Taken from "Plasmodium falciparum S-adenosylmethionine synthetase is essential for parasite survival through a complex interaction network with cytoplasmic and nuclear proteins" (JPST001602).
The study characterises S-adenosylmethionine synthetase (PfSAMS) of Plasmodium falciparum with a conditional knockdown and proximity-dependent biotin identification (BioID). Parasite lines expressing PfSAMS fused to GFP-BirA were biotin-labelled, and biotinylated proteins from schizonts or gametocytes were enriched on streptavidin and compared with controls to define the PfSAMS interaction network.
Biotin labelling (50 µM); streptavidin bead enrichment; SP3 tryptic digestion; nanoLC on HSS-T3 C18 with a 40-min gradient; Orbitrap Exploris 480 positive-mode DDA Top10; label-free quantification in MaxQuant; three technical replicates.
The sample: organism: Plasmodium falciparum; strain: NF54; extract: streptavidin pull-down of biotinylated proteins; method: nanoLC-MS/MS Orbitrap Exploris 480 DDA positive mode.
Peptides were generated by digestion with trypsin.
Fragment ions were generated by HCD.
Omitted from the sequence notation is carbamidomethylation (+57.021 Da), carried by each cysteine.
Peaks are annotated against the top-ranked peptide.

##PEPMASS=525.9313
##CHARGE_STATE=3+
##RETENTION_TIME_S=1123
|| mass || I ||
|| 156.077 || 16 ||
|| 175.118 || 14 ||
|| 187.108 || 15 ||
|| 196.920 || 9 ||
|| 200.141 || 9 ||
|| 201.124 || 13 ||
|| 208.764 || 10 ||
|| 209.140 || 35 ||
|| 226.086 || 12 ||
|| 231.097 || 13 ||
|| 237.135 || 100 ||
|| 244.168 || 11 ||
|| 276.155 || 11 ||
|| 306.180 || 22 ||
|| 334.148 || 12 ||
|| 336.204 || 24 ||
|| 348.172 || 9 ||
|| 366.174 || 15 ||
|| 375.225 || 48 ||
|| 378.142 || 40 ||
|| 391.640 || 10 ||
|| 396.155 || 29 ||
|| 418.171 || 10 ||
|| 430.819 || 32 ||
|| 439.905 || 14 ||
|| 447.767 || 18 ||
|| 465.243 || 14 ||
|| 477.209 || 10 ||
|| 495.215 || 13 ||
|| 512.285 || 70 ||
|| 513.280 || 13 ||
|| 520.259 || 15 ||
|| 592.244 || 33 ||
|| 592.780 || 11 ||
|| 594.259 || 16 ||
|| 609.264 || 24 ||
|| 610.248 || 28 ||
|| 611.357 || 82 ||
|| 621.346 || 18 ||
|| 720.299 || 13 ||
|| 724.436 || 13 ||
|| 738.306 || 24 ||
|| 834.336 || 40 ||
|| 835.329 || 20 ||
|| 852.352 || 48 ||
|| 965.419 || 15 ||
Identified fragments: 276.155: y2; 375.225: y3; 512.285: y4; 611.357: y5; 306.180: y5++; 724.436: y6; 439.905: y11+++; 396.155: b3; 495.215: b4; 610.248: b5; 738.306: b6; 852.352: b7; 378.142: b3-H2O; 477.209: b4-H2O; 592.244: b5-H2O; 720.299: b6-H2O; 834.336: b7-H2O; 835.329: b7-NH3; 418.171: b7-NH3++; 592.780: b10-NH3++; 231.097: a2; 520.259: prec-NH3+++; 209.140: int. HV-CO; 237.135: int. HV; 336.204: int. VHV; 465.243: int. VHVE
Best hit: EEHVDQNIVHVEK - 99%
Theoretical neutral mass: 1574.7689 Da
Precursor error: +2.0 ppm
Intensity explained: 73%
Bond coverage: 10 of 12
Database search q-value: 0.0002
Order taken from the database: E12-K13